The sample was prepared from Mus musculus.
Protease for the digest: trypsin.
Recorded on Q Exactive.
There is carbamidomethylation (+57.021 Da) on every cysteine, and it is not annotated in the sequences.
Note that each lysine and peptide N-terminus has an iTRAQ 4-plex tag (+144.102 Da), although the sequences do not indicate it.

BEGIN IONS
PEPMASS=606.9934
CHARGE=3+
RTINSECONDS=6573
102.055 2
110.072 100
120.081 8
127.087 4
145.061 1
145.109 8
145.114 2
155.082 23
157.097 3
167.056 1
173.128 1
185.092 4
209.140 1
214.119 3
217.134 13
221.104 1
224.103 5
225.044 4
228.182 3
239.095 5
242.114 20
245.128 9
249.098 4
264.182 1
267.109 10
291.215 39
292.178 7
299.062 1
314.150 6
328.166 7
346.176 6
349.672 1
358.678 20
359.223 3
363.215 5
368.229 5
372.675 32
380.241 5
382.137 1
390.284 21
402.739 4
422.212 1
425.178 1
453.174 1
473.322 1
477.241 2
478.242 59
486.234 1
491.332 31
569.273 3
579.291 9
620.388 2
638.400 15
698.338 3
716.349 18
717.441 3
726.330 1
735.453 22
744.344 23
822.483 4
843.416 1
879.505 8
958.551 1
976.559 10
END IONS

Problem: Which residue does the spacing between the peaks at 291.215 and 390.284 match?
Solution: Here the gap is 99.069, a match for valine (V) with its residue mass of 99.068.

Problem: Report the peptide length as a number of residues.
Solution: 14 amino acid residues.

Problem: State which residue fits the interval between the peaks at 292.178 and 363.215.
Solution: The gap amounts to 71.037; the matching residue is alanine (A) at residue mass 71.037.

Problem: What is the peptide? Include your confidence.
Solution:
1. FADEHVPGSPFTVK (firm, 99%)

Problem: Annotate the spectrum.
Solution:
m/z 102.055: imm. E
m/z 110.072: imm. H
m/z 120.081: imm. F
m/z 127.087: PG-CO internal
m/z 145.061: GS internal
m/z 145.109: cleaved tag
m/z 155.082: PG internal
m/z 157.097: SP-CO internal
m/z 185.092: SP internal
m/z 217.134: PF-CO internal
m/z 224.103: PGS-H2O internal
m/z 242.114: PGS internal
m/z 245.128: PF internal
m/z 249.098: EH-H2O internal
m/z 264.182: a1
m/z 267.109: EH internal
m/z 291.215: y1
m/z 292.178: b1
m/z 328.166: PFT-H2O internal
m/z 346.176: PFT internal
m/z 359.223: y5-H2O(2+)
m/z 363.215: b2
m/z 368.229: y5(2+)
m/z 372.675: b5(2+)
m/z 382.137: DEH internal
m/z 390.284: y2
m/z 402.739: y6-H2O(2+)
m/z 422.212: b6(2+)
m/z 453.174: ADEH internal
m/z 473.322: y3-H2O
m/z 478.242: b3
m/z 486.234: PGSPF internal
m/z 491.332: y3
m/z 620.388: y4-H2O
m/z 638.400: y4
m/z 716.349: a5
m/z 717.441: y5-H2O
m/z 726.330: b5-H2O
m/z 735.453: y5
m/z 744.344: b5
m/z 822.483: y6
m/z 843.416: b6
m/z 879.505: y7
m/z 958.551: y8-H2O
m/z 976.559: y8

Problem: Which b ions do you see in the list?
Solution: b1, b2, b3, b5 and b6.

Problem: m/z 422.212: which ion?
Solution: m/z 422.212, ion b6(2+), the first 6 residues (FADEHV), charge 2+.

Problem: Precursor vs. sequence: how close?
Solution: That is an error of +1.5 ppm, since the calculated m/z is 606.9925.

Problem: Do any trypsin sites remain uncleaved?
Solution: None were missed.